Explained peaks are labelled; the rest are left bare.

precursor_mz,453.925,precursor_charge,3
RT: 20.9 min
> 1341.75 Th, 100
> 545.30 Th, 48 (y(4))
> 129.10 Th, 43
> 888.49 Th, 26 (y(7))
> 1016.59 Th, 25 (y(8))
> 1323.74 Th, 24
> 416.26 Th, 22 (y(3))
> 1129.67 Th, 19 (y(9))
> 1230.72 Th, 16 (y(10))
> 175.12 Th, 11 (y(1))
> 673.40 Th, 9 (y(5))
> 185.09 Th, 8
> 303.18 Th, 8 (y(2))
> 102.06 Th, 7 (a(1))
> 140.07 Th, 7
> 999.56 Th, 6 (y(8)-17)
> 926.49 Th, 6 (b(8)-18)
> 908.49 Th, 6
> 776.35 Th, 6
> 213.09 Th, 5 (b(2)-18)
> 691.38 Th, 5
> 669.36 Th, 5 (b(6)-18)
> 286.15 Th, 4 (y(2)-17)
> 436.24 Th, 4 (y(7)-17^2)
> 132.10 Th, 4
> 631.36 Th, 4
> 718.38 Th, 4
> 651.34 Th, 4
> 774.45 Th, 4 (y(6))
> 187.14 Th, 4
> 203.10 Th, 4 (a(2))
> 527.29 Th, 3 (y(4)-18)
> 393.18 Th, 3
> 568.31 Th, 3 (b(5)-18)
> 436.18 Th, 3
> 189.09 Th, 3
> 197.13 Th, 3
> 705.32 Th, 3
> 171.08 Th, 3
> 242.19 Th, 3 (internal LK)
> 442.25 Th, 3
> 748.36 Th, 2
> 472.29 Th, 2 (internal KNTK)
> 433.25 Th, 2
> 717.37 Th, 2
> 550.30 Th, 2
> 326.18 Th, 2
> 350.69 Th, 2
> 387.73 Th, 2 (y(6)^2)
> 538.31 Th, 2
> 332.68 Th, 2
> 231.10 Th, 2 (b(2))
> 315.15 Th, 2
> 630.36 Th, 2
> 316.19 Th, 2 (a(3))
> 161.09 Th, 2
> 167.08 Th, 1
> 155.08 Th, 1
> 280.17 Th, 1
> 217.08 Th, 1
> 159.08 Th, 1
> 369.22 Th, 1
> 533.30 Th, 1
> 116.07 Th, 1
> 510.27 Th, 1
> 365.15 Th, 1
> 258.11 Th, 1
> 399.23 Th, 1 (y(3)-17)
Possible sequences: {"ETLKNTKEIQR": "confident, 99%"}
Mods: none
Backbone bonds with an ion: 10 of 10
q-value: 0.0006
Taxon: Homo sapiens
Order not fixed by the main ion series: none

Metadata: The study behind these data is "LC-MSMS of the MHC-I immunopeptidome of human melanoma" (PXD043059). In terms of species, the sample is from Homo sapiens. Conditions of this sample: extract: MHC class I immunoprecipitated peptides. The peptides were measured without protease digestion. Acquisition instrument: orbitrap.